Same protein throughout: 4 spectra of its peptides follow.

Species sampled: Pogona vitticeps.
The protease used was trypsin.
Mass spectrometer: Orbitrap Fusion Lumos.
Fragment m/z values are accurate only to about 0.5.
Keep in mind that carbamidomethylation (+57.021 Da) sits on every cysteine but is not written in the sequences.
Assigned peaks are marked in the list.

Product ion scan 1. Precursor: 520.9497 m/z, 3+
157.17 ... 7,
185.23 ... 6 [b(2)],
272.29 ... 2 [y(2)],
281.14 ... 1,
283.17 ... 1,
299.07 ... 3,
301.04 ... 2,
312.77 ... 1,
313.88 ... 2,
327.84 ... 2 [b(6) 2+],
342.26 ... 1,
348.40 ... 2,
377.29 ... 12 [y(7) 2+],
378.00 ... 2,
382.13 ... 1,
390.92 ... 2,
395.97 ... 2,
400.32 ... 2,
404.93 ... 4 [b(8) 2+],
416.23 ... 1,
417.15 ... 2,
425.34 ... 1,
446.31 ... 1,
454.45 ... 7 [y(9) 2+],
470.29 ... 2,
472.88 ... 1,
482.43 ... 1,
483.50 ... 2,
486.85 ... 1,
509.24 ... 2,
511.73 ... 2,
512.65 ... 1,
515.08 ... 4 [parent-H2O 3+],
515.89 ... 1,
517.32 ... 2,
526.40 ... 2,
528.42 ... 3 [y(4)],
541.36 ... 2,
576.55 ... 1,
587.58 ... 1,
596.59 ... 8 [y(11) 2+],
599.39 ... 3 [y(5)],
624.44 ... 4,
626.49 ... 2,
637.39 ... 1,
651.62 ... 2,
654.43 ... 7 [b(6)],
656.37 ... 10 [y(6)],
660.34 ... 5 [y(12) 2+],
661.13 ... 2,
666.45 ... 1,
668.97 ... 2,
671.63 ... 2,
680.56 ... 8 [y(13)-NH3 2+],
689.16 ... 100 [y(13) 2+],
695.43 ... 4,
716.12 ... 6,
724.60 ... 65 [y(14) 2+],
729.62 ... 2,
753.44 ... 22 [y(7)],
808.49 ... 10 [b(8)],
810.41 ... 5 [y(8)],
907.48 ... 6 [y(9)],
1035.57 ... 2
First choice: LAGQRQPGPGAQQPR (confidence 0.99)

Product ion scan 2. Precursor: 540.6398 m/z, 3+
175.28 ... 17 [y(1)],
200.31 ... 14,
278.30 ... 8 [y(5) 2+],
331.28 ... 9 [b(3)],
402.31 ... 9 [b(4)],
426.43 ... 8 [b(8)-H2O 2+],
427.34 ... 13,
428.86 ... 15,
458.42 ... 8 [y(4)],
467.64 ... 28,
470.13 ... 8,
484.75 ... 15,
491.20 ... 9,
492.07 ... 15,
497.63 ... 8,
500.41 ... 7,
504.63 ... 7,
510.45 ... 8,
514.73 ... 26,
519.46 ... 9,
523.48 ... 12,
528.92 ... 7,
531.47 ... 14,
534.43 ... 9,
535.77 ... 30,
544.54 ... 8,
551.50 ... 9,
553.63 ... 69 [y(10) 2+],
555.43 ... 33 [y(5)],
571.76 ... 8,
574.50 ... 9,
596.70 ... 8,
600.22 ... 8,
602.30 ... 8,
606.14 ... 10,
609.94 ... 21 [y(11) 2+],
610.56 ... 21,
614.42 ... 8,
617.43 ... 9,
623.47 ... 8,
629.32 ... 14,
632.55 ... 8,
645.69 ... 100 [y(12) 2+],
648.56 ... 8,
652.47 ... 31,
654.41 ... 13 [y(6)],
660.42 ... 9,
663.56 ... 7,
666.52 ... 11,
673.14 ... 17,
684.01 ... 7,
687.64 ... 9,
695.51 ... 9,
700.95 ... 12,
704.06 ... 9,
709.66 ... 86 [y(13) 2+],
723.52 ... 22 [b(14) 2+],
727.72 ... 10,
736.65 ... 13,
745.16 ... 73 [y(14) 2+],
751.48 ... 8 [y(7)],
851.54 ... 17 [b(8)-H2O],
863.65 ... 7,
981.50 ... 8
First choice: MAQAIPRTPVPSPVR (confidence 0.99)

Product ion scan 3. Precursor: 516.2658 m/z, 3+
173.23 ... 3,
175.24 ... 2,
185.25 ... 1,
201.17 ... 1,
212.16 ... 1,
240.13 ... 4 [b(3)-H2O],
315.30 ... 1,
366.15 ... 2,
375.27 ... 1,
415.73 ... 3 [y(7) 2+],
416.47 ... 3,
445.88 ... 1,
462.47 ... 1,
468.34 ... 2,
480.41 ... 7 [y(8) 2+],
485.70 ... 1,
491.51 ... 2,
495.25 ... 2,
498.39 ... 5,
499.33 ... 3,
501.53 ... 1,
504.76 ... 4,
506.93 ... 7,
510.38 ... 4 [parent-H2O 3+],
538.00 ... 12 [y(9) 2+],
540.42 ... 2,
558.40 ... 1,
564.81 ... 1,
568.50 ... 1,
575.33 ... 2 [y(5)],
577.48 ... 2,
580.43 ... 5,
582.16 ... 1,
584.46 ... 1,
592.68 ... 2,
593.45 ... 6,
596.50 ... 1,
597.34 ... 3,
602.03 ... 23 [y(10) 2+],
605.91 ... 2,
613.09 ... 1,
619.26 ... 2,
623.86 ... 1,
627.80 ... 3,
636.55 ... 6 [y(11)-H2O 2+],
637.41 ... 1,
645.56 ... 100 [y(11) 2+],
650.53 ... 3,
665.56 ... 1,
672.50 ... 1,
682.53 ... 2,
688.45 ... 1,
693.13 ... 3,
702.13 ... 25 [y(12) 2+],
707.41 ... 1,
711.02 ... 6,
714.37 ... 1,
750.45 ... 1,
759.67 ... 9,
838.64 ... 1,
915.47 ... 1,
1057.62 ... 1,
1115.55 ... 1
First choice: GSLSQDEVRAESIR (confidence 0.99)

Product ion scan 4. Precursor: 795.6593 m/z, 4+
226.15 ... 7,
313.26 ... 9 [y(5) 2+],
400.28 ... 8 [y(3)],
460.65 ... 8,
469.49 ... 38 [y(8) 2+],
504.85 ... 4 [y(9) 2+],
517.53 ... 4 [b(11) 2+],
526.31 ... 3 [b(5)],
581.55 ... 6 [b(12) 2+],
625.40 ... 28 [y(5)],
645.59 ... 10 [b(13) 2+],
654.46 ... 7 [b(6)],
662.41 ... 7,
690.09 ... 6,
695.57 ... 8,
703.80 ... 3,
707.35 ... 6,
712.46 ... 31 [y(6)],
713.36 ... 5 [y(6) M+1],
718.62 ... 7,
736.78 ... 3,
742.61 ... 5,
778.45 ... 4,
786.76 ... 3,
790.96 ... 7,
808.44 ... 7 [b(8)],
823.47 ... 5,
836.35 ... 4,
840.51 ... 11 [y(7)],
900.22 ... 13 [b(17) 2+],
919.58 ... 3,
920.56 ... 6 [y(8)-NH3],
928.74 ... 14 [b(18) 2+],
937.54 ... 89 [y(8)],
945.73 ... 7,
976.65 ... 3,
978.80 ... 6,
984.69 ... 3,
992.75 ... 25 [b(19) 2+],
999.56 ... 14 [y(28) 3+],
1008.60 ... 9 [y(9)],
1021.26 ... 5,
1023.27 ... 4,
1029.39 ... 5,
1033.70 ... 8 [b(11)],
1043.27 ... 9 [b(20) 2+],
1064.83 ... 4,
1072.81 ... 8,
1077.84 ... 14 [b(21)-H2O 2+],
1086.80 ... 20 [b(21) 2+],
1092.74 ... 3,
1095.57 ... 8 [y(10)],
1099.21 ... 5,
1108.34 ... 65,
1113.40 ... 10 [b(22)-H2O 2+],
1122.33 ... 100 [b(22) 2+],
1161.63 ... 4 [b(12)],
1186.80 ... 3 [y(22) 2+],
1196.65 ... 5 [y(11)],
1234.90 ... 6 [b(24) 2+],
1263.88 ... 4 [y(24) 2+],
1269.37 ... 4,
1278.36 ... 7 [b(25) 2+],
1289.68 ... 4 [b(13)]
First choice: LAGQRQPGPGAQQPRQQGQTSAPQSPQPQR (confidence 0.99)

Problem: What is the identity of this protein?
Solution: Synapsin-1 (SYN1, A0A6J0TY68).

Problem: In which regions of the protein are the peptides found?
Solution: MAQAIPRTPVPSPVR (416-430), LAGQRQPGPGAQQPR (518-532), LAGQRQPGPGAQQPRQQGQTSAPQSPQPQR (518-547), GSLSQDEVRAESIR (705-718).

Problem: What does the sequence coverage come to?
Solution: Coverage = 59/730 residues = 8%.